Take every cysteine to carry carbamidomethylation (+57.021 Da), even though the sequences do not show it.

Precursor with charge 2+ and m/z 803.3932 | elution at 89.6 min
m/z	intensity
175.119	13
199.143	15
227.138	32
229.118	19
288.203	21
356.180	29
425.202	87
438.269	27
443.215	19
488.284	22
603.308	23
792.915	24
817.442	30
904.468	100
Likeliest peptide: (+27.99)-VVESMQSTLDAEIR
Match probability: 90%
Theoretical neutral mass: 1604.7716 Da; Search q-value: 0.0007; Neutral mass: 1604.772 Da
Fragment annotation:
175.119	13	y1
199.143	15	a2
227.138	32	b2
229.118	19	internal VE
288.203	21	y2
356.180	29	b3
425.202	87	b4-H2O
438.269	27	unassigned
443.215	19	b4
488.284	22	y4
603.308	23	y5
792.915	24	unassigned
817.442	30	y7
904.468	100	y8

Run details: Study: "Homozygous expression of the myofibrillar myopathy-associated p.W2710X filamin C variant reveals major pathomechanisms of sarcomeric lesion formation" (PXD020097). Sample: Mus musculus. Conditions of this sample: material: soleus muscle fiber sarcoplasm, laser-microdissected; extract: tryptic digest. The proteins underwent trypsin digestion. Spectra from Q Exactive.